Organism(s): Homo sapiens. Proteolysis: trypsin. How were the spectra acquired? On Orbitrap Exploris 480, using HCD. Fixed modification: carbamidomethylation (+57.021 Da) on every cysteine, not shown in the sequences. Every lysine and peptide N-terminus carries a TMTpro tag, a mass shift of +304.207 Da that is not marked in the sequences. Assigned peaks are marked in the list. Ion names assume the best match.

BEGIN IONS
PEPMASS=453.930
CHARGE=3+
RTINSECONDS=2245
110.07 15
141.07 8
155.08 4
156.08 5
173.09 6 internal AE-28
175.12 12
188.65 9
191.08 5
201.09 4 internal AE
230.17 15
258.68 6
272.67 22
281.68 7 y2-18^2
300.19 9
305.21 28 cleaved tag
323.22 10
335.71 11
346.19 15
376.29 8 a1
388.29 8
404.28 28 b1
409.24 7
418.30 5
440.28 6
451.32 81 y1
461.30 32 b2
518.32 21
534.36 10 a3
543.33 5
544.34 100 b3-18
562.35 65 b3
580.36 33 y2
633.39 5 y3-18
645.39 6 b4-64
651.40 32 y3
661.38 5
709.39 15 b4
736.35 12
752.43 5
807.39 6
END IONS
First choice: VGTM[Oxidation]AEK
Confidence: firm, 99%
Mods: oxidation on M4
Elemental formula: C46[13C]14H104N10[15N]4O18S
Monoisotopic mass: 1358.7725 Da
Intensity explained: 67%
Backbone bonds with an ion: 6 of 6
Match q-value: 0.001
Measured neutral mass: 1358.768 Da